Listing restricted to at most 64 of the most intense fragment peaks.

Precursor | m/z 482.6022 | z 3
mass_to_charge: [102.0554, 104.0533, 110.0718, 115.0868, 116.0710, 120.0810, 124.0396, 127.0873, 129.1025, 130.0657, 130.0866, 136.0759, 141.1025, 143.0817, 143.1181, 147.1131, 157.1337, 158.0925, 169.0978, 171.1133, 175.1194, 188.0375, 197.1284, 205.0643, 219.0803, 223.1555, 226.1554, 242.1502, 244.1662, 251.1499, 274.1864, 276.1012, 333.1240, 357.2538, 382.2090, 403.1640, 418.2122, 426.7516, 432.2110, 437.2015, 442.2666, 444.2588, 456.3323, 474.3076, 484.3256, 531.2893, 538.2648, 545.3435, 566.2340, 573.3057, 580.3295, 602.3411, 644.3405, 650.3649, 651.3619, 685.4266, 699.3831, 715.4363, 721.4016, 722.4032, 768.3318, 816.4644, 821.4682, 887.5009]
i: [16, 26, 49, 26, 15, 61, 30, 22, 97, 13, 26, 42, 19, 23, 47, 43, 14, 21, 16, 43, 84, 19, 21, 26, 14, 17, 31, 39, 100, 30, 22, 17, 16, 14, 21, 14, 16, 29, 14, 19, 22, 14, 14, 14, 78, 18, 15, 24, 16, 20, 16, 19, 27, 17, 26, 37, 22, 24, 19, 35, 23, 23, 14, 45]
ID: IGM[Oxidation]AGIAMAEKLPK
Certainty: 99%
Chemical formula: C63H112N16O18S2
Share of listed intensity explained: 39%
Cleavages seen: 7 of 13
Taxon: Streptomyces peucetius
Observed mass: 1444.785 Da
Explained peaks: 102.06 imm(E), 104.05 imm(M), 129.10 y1-H2O, 130.09 y1-NH3, 143.12 a2, 147.11 y1, 171.11 b2, 226.16 y2-H2O, 242.15 int(AGI), 244.17 y2, 276.10 int(GM[Oxidation]A), 333.12 int(GM[Oxidation]AG), 357.25 y3, 382.21 b5-CH4SO, 403.16 int(AMAE), 442.27 int(AEKL), 444.26 y8++, 685.43 y6, 816.46 y7, 887.50 y8

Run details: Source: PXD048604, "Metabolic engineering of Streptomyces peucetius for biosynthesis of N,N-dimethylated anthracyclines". The biological material was derived from Streptomyces peucetius subsp. caesius. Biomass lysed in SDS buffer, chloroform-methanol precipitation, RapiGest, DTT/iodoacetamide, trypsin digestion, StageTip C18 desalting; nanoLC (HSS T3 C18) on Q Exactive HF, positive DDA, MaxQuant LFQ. Protein digestion was performed with trypsin. Precursors were fragmented using HCD; instrument: Q Exactive HF.